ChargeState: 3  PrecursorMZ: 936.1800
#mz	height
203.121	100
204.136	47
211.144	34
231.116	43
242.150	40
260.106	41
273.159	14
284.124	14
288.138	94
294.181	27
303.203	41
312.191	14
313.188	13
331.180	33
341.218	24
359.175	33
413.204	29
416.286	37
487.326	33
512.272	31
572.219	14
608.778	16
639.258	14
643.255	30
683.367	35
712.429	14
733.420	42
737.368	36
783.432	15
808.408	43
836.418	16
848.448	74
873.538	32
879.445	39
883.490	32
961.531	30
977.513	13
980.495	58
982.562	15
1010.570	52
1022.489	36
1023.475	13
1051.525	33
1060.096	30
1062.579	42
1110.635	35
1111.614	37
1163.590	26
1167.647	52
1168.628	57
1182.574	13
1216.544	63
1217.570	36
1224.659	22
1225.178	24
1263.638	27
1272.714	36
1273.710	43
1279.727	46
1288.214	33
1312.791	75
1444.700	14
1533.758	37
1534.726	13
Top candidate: VMGALNTVVENLHDPDKVSSVLALVGK selected as M+1 (confidence 90%)
Modified residues: none; Molecular formula: C123H209N33O39S; Theoretical neutral mass: 2804.5106 Da; Explained intensity: 40%; Bonds covered: 13 of 26; Species: Homo sapiens; Order not shown by the fragments: V1-M2, V9-D14, P15-V18, S19-L22, G26-K27
Fragment assignments: a2 (203.121), y2 (204.136), b2 (231.116), internal-GAL (242.150), internal-MGA (260.106), b3 (288.138), y3 (303.203), a4 (331.180), internal-ALVG (341.218), b4 (359.175), y4 (416.286), y5 (487.326), y9 (873.538), y19++ (1010.570), y20++ (1060.096), y21++ (1110.635), y22++ (1167.647), y25++ (1288.214), y13 (1312.791)

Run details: Sample origin: Homo sapiens. The sample: material: colon mucosa biopsy (sigmoid); clinical group: ulcerative colitis (non-inflamed tissue); method: nanoLC C18, Q Exactive Plus, positive DDA, label-free. Peptides were generated by digestion with trypsin. Fragmented by HCD.